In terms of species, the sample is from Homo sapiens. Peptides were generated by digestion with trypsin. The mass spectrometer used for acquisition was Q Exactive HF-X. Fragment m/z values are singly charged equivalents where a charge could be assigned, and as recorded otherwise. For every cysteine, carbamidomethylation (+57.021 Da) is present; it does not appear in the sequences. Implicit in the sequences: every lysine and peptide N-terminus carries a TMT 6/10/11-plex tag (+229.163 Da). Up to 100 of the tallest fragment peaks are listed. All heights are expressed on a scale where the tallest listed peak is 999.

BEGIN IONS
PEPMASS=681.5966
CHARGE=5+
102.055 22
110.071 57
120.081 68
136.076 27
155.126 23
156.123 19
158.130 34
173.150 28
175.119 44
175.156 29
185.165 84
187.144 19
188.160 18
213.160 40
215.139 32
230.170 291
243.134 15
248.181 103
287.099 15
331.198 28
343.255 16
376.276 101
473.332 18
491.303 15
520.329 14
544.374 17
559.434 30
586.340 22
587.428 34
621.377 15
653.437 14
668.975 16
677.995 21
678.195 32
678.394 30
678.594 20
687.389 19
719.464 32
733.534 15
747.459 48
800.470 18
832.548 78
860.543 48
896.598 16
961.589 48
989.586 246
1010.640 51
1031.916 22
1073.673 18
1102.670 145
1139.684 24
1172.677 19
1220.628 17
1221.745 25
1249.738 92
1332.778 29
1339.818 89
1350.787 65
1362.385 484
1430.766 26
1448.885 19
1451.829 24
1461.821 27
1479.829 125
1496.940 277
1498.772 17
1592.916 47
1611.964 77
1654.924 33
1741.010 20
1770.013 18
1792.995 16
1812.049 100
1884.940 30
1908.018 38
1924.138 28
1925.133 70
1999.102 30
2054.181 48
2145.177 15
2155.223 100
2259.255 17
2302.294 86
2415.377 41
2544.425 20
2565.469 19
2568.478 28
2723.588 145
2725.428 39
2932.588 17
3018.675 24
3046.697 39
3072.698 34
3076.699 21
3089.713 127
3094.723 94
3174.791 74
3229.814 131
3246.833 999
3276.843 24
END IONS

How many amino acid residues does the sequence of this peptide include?
Peptide length = 18 residues.

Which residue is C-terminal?
K, that is, lysine.

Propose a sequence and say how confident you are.
KCLELFTELAEDKENYKK
Confidence: near certain
Next best: none

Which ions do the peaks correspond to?
imm. E (102.055); imm. F (120.081); imm. Y (136.076); intact tag (230.170); y1 (376.276); a1 (559.434); b1 (587.428); parent-H2O^5+ (677.995); parent-NH3^5+ (678.195); parent-NH3^5+ isotope (678.394); parent-NH3^5+ 2nd isotope (678.594); a2 (719.464); y2 (733.534); b2 (747.459); a3 (832.548); b3 (860.543); y3 (896.598); a4 (961.589); b4 (989.586); y4 (1010.640); b5 (1102.670); y5 (1139.684); a6 (1221.745); b6 (1249.738); b7-H2O (1332.778); b7 (1350.787); a8 (1451.829); b8-H2O (1461.821); b8 (1479.829); y6 (1496.940); b9 (1592.916); y7 (1611.964); y8 (1741.010); b11 (1792.995); y9 (1812.049); b12 (1908.018); y10 (1925.133); y11 (2054.181); y12 (2155.223); y13 (2302.294); y14 (2415.377); y15 (2544.425)

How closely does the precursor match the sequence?
Theoretical m/z = 681.5962, thus error = +0.6 ppm.

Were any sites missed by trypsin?
The number of missed sites is 3: after K1, K13 and K17.